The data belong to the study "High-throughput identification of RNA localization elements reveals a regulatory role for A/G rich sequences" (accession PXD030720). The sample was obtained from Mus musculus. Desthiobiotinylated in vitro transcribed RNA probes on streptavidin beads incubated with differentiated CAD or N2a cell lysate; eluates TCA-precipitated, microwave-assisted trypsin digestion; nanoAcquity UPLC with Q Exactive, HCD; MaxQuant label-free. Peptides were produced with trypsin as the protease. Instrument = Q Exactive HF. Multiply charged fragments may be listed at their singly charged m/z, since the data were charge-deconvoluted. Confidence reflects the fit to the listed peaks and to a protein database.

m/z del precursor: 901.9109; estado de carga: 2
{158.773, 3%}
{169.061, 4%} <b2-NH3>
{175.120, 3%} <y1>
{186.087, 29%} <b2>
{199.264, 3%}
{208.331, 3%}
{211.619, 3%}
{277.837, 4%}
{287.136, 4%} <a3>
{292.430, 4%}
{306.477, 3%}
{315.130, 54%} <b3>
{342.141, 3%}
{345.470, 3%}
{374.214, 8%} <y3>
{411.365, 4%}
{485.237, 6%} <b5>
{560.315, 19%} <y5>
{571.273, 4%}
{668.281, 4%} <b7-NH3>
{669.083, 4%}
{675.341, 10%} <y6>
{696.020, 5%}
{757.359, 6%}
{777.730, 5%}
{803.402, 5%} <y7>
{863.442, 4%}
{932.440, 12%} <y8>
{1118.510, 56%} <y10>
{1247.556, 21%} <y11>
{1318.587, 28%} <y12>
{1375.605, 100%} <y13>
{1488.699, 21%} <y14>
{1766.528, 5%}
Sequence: NAELGAEGEEQDSVAQR, probability 99%
PTMs: none; Intensity explained: 85%; Source protein: G-protein coupled receptor-associated sorting protein 2 (Gprasp2, Q8BUY8); Measured neutral mass: 1801.807 Da; Order not fixed by the main ion series: N1-A2, G8-E9, S13-V14, A15-Q16